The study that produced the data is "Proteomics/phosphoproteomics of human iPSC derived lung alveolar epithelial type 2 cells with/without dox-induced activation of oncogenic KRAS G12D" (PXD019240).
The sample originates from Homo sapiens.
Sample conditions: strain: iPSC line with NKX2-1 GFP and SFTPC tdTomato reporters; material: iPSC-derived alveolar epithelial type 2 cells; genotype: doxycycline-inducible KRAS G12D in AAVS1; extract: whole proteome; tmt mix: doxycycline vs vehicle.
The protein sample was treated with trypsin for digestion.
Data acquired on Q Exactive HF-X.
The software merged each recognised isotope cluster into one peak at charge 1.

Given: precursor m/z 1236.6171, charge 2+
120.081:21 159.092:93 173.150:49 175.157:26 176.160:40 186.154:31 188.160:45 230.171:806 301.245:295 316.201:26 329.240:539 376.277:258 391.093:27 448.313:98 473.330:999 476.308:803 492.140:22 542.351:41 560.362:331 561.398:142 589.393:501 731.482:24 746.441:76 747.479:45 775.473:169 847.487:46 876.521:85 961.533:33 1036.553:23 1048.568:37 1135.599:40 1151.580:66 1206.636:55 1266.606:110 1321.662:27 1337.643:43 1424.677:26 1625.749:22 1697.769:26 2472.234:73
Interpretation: (tmt)-VFIWTC(cam)DDASSNTWSPK(tmt)
Certainty: 99%
Mods: a TMT 6/10/11-plex tag on the N-terminus, carbamidomethylation on C6 and a TMT 6/10/11-plex tag on K17 | Precursor error: -0.0 ppm | Explained intensity: 96% | Backbone bonds with an ion: 16 of 16 | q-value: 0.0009 | Species: Homo sapiens | Observed mass: 2471.220 Da | Residues whose order the peaks leave open: none
Fragment assignments: 120.081 is immonium F, 159.092 is immonium W, 230.171 is intact tag, 301.245 is a(1), 329.240 is b(1), 376.277 is y(1), 391.093 is int C(cam)DD, 448.313 is a(2), 473.330 is y(2), 476.308 is b(2), 492.140 is int TC(cam)DD, 542.351 is y(3)-H2O, 560.362 is y(3), 561.398 is a(3), 589.393 is b(3), 746.441 is y(4), 747.479 is a(4), 775.473 is b(4), 847.487 is y(5), 876.521 is b(5), 961.533 is y(6), 1036.553 is b(6), 1048.568 is y(7), 1135.599 is y(8), 1151.580 is b(7), 1206.636 is y(9), 1266.606 is b(8), 1321.662 is y(10), 1337.643 is b(9), 1424.677 is b(10), 1625.749 is b(12), 1697.769 is y(13), 2472.234 is p